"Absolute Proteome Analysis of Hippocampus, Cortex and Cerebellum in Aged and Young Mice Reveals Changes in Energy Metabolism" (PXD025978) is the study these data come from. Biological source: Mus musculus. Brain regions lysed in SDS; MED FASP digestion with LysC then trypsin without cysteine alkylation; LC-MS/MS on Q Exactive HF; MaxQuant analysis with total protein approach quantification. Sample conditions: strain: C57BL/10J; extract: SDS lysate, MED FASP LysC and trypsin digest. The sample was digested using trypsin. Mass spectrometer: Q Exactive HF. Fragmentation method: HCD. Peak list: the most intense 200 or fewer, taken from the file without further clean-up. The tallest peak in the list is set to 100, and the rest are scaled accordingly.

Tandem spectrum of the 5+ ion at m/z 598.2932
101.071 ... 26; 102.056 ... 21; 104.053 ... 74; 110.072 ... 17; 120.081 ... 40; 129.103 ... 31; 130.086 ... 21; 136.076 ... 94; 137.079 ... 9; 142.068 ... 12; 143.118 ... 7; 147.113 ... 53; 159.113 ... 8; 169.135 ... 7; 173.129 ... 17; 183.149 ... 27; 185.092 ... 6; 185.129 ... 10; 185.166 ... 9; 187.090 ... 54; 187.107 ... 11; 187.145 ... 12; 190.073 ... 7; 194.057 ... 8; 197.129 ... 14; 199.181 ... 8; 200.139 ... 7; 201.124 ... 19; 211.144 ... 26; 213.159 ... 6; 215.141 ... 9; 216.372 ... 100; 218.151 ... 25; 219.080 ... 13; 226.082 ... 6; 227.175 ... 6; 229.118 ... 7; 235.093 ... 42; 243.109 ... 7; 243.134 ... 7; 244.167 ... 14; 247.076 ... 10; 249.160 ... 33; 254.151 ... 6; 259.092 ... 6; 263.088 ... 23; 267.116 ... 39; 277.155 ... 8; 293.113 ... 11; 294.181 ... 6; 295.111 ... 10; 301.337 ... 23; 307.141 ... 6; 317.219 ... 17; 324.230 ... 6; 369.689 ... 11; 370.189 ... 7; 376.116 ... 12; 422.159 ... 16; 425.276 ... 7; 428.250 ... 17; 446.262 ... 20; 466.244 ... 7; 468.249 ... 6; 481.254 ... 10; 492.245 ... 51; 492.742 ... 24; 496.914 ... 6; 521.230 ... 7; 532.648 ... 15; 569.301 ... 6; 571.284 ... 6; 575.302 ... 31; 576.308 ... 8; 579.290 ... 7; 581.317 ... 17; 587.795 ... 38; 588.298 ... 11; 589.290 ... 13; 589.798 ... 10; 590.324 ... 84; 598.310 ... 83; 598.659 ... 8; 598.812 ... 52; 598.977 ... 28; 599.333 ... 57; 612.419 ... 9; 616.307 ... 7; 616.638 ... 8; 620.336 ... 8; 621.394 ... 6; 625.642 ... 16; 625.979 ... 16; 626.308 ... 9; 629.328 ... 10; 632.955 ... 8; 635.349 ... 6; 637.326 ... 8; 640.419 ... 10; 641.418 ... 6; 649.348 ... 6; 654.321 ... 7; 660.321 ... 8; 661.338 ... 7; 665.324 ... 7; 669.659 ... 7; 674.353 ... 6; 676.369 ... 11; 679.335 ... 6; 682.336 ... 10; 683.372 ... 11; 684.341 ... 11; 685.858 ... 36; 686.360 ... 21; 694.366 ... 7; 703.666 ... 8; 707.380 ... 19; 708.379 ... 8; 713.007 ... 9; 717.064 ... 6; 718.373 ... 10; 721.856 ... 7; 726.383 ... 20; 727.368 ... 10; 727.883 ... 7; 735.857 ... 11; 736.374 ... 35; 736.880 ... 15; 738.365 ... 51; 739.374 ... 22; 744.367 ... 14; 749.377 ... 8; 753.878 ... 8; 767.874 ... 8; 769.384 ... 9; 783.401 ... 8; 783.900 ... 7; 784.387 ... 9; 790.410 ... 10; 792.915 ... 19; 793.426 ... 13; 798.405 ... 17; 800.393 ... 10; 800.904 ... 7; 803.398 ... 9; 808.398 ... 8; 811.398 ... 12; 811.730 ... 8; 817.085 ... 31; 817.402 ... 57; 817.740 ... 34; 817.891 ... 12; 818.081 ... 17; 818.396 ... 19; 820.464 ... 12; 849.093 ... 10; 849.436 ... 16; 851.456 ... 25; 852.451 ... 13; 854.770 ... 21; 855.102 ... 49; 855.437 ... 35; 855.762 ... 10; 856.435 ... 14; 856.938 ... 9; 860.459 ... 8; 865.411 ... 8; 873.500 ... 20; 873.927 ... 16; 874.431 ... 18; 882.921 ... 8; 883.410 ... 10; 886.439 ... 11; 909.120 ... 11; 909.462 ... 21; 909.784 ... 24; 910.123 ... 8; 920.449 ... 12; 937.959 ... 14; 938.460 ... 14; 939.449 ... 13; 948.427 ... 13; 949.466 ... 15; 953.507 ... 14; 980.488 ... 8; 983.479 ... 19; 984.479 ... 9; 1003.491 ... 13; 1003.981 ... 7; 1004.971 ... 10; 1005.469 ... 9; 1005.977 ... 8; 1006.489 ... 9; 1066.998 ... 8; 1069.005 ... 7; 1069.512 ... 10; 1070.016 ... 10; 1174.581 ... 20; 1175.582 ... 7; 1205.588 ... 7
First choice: MMYLTTRNAEFDRHEIQIYEEVAK - very high
Molecular formula: C131H203N35O41S2
Calculated mass: 2986.4317 Da
Precursor error: -0.7 ppm
Source protein: Protein PALS2 (Pals2, Q9JLB0)
Position in protein: 322-345
Species: Mus musculus
Measured neutral mass: 2986.430 Da
Assignments: 101.071 Q immonium, 102.056 E immonium, 104.053 M immonium, 110.072 H immonium, 120.081 F immonium, 129.103 y1-18, 130.086 y1-17, 136.076 Y immonium, 137.079 Y immonium iso1, 147.113 y1, 159.113 y3(2+), 200.139 y2-18, 201.124 y2-17, 218.151 y2, 235.093 a2, 263.088 b2, 317.219 y3, 369.689 y6(2+), 370.189 y6(2+) iso1, 422.159 internal YEE, 428.250 y4-18, 446.262 y4, 481.254 y8-18(2+), 521.230 b4-18, 575.302 y5, 576.308 y5 iso1, 713.007 b17(3+), 738.365 y6, 739.374 y6 iso1, 749.377 y12-17(2+), 783.401 y19(3+), 817.085 y20(3+), 851.456 y7, 854.770 y21(3+), 855.102 y21(3+) iso1, 855.437 y21(3+) iso2, 909.120 y22(3+), 909.462 y22(3+) iso1, 948.427 b15(2+), 980.488 y16-17(2+), 1004.971 b16(2+), 1005.469 b16(2+) iso1, 1005.977 b16(2+) iso2, 1069.005 b17(2+), 1069.512 b17(2+) iso1, 1070.016 b17(2+) iso2, 1174.581 y19(2+)